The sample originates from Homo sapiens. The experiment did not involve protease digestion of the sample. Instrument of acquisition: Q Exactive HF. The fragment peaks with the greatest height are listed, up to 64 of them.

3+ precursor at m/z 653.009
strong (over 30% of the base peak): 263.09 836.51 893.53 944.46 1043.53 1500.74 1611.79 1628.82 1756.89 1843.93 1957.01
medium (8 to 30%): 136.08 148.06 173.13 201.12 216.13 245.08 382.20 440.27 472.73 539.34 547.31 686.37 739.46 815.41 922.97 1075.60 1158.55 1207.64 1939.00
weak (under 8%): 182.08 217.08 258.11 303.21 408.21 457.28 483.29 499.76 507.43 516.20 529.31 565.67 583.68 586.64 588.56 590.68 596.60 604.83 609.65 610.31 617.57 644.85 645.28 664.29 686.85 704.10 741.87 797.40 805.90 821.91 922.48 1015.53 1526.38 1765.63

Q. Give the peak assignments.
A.
* 136.08 = immonium Y
* 173.13 = a2+
* 201.12 = b2+
* 216.13 = int SK
* 217.08 = int DE-CO
* 245.08 = int DE
* 258.11 = int QE
* 303.21 = y2+
* 440.27 = y3+
* 457.28 = b4+
* 539.34 = y4+
* 547.31 = y10++
* 604.83 = y11++
* 686.37 = y12++
* 739.46 = y6+
* 741.87 = y13-H2O++
* 805.90 = y14-H2O++
* 836.51 = y7+
* 893.53 = y8+
* 922.48 = y16++
* 1075.60 = y10-H2O+
* 1500.74 = y13+
* 1611.79 = y14-NH3+
* 1628.82 = y14+
* 1756.89 = y15+
* 1843.93 = y16+
* 1957.01 = prec+

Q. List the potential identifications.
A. {"ISKQEYDEAGPSIVHRK": "99%"}